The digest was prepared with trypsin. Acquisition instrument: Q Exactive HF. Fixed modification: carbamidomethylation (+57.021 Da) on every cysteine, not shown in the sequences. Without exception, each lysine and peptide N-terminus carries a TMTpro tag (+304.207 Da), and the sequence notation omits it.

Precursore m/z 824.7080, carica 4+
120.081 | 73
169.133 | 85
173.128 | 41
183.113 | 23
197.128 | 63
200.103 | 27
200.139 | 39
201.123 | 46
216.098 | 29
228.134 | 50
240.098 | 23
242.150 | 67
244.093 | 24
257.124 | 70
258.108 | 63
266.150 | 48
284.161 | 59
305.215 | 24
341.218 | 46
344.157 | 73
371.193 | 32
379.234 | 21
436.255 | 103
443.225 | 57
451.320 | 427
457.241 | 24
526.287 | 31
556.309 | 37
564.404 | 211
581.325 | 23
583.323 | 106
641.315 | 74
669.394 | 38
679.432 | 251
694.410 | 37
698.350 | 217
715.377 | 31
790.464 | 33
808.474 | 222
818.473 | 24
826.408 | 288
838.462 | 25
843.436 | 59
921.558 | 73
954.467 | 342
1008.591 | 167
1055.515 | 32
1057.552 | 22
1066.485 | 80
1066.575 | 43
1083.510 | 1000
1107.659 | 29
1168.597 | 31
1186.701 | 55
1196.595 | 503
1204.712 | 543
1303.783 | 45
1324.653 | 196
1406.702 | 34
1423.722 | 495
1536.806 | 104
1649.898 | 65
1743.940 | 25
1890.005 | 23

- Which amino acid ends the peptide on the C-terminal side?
  K = lysine.

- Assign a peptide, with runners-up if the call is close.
  MFDQQEIQVLISGAQVPVSLEDLK 99%

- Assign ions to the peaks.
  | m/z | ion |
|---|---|
| 120.08 | imm. F |
| 169.13 | internal VP-CO |
| 173.13 | internal IS-CO |
| 183.11 | internal IS-H2O |
| 197.13 | internal VP |
| 200.10 | internal AQ |
| 200.14 | internal QV-CO |
| 201.12 | internal IS |
| 216.10 | internal SGA |
| 228.13 | internal QV |
| 240.10 | internal QE-H2O |
| 242.15 | internal IQ |
| 244.09 | internal DQ |
| 257.12 | internal QQ |
| 258.11 | internal QE |
| 266.15 | internal PVS-H2O |
| 284.16 | internal PVS |
| 305.22 | intact tag |
| 341.22 | internal IQV |
| 344.16 | internal SGAQ |
| 371.19 | internal QEI |
| 436.26 | b1 |
| 451.32 | y1 |
| 526.29 | internal PVSLE |
| 564.40 | y2 |
| 583.32 | b2 |
| 641.32 | internal PVSLED |
| 679.43 | y3 |
| 698.35 | b3 |
| 790.46 | y4-H2O |
| 808.47 | y4 |
| 826.41 | b4 |
| 921.56 | y5 |
| 954.47 | b5 |
| 1008.59 | y6 |
| 1055.52 | a6 |
| 1066.49 | b6-NH3 |
| 1083.51 | b6 |
| 1107.66 | y7 |
| 1168.60 | a7 |
| 1186.70 | y8-H2O |
| 1196.60 | b7 |
| 1204.71 | y8 |
| 1303.78 | y9 |
| 1324.65 | b8 |
| 1406.70 | b9-NH3 |
| 1423.72 | b9 |
| 1536.81 | b10 |
| 1649.90 | b11 |

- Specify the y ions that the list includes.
  y1, y2, y3, y4, y5, y6, y7, y8 and y9.

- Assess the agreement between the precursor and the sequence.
  The error is -0.1 ppm relative to the theoretical m/z of 824.7080.

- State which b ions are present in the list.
  b1, b2, b3, b4, b5, b6, b7, b8, b9, b10 and b11.

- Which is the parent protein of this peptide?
  Ubiquitin-protein ligase E3C (Ube3c, D3ZHB7), residues 954 to 977; it is shared, with other genes numbering 1.